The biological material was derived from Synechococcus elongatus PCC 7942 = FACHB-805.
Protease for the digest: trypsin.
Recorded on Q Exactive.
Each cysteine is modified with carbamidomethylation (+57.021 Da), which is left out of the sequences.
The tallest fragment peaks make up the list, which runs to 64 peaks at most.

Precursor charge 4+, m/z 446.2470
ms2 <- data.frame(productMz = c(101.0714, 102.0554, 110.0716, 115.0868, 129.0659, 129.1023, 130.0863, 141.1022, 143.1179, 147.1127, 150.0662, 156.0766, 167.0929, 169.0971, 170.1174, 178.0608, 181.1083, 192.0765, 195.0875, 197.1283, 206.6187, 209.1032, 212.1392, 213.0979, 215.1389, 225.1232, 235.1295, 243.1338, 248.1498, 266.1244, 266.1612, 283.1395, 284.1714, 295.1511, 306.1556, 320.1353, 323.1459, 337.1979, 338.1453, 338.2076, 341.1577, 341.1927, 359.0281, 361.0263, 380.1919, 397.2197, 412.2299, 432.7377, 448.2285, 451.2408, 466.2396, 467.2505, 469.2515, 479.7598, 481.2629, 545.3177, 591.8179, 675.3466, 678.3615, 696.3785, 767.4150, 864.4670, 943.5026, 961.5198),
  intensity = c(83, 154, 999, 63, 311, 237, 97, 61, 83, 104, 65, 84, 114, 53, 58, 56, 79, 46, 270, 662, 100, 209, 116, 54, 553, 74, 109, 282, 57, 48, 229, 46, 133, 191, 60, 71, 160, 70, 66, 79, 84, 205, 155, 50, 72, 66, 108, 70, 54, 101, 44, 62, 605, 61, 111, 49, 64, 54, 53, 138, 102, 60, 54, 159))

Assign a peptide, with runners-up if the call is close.
EILEAHKPPAGGLGAGHK
Estimated confidence: confident, 99%

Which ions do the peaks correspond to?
{"101.0714": "AG-CO internal", "102.0554": "a1", "110.0716": "Imm-H", "129.0659": "AG internal", "129.1023": "y1-H2O", "130.0863": "y1-NH3", "141.1022": "PA-CO internal", "147.1127": "y1", "167.0929": "GH-CO internal", "169.0971": "PA internal", "181.1083": "AH-CO internal", "195.0875": "GH internal", "206.6187": "y4++", "209.1032": "AH internal", "215.1389": "a2", "225.1232": "b2-H2O", "235.1295": "y5++", "243.1338": "b2", "266.1244": "AGH internal", "266.1612": "y2-H2O", "283.1395": "PAGG internal", "284.1714": "y2", "320.1353": "EAH-H2O internal", "323.1459": "GAGH internal", "337.1979": "AHK internal", "338.1453": "EAH internal", "338.2076": "b3-H2O", "341.1927": "y3", "380.1919": "PPAGG internal", "412.2299": "y4", "432.7377": "y10++", "451.2408": "b8-NH3++", "466.2396": "EAHK internal", "467.2505": "b4-H2O", "469.2515": "y5", "481.2629": "y11++", "591.8179": "b12-H2O++", "675.3466": "b6-H2O", "696.3785": "y8", "767.4150": "y9", "864.4670": "y10", "961.5198": "y11"}

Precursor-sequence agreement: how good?
A theoretical m/z of 446.2469 puts the error at +0.3 ppm.

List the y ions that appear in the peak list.
y1, y2, y3, y4, y5, y8, y9, y10 and y11.

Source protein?
Photosystem I P700 chlorophyll a apoprotein A2 (psaB, Q31LJ1), residues 303 to 320.

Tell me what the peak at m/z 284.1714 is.
mz=284.1714; ion=y2; description=the last 2 residues (HK), charge 1+